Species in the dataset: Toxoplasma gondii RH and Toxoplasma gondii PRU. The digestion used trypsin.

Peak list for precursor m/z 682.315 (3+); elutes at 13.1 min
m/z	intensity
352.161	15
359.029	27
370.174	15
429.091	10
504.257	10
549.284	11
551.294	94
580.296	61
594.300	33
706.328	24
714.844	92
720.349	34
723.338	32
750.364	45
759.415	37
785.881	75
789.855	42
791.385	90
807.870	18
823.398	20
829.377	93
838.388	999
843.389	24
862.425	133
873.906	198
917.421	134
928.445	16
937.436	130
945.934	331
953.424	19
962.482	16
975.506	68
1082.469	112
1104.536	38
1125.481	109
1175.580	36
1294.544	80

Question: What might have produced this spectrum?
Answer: GPGSAPGARPDEETGDAFASR
Conf.: 0.99
Other contenders: n/a

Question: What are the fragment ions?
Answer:
- y5, 551.294
- y7, 723.338
- y9, 953.424
- y10, 1082.469
- y12, 1294.544
- y15++, 789.855
- y16++, 838.388
- y17++, 873.906
- y18++, 917.421
- y19++, 945.934
- b5, 370.174
- y7-NH3, 706.328
- y16-H2O++, 829.377
- y19-NH3++, 937.436
- b5-H2O, 352.161
- int. PGARPD, 594.300

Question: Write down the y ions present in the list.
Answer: y5, y7, y9, y10, y12, y15, y16, y17, y18 and y19.